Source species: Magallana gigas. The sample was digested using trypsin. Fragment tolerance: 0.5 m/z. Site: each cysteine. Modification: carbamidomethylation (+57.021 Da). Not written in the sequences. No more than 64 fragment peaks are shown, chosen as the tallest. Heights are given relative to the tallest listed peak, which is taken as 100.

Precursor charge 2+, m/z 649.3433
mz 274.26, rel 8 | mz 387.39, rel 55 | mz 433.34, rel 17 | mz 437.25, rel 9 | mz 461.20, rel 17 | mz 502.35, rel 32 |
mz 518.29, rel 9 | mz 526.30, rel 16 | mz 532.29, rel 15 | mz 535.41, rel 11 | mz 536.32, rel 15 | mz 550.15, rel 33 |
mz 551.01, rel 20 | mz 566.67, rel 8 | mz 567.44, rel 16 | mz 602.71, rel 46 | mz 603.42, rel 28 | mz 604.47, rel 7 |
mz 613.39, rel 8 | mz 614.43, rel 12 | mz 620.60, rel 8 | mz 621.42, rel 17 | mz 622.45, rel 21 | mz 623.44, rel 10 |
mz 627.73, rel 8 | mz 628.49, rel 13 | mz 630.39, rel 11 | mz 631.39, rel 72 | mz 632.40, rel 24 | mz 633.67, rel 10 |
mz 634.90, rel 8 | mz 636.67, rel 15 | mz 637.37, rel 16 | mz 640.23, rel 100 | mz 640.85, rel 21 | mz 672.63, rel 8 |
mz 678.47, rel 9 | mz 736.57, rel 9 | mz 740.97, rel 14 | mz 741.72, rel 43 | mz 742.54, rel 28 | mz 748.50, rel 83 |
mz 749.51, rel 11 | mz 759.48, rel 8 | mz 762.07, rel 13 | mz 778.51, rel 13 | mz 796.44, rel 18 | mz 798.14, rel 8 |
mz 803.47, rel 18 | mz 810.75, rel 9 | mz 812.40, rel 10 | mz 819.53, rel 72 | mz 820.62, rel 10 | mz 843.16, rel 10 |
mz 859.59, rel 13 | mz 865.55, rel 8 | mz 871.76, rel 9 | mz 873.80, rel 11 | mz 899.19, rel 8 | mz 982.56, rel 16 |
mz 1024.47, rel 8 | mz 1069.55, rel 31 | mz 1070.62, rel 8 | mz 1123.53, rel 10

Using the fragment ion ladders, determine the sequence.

Precursor m/z = 649.3433, charge = 2+, neutral mass = 1296.672 Da.

With water plus a proton (19.018) as the starting point, the y ladder from the C-terminus reads:
y2 274.26: +255.24 = maybe R + V; order not shown
y3 387.39: +113.13 = L/I
y4 502.35: +114.96 = D
y6 748.50: +246.15 = maybe D + M, or F + V, or M(+15.99) + V; order not shown
y7 819.53: +71.03 = A
y8 982.56: +163.03 = Y
y9 1069.55: +86.99 = S
Difference between MH+ and the last y ion: 228.13 = maybe D + L/I, or E + V, or M + P, or N + N; order not shown

b ladder (N-terminus first), start = proton (1.007):
b(n) 550.15: +549.14 = an open gap
b(n) 796.44: +246.29 = maybe D + M, or F + V, or M(+15.99) + V; order not shown
b(n) 1024.47: +228.03 = maybe D + L/I, or E + V, or M + P, or N + N; order not shown
b(n) 1123.53: +99.06 = V
From the last b ion to the whole peptide (MH+, less water): 156.14 = R

Together the steps give [gap 228.13]SYA[gap 246.29]DLVR, with each open stretch written as its mass. Each L may be isoleucine.

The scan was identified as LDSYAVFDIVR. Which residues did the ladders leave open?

228.13 = LD (calculated 228.111)
246.29 = VF (calculated 246.137)
Total: 1296.671 Da calculated, 1296.672 Da from the precursor.

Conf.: confident, 99%
Peaks accounted for:
- 274.26: y2
- 387.39: y3
- 461.20: b4-H2O
- 502.35: y4
- 532.29: b5-H2O
- 535.41: y9(2+)
- 550.15: b5
- 631.39: b6-H2O
- 640.23: precursor-H2O(2+)
- 748.50: y6
- 749.51: y6 13C
- 778.51: b7-H2O
- 796.44: b7
- 819.53: y7
- 820.62: y7 13C
- 982.56: y8
- 1024.47: b9
- 1069.55: y9
- 1070.62: y9 13C
- 1123.53: b10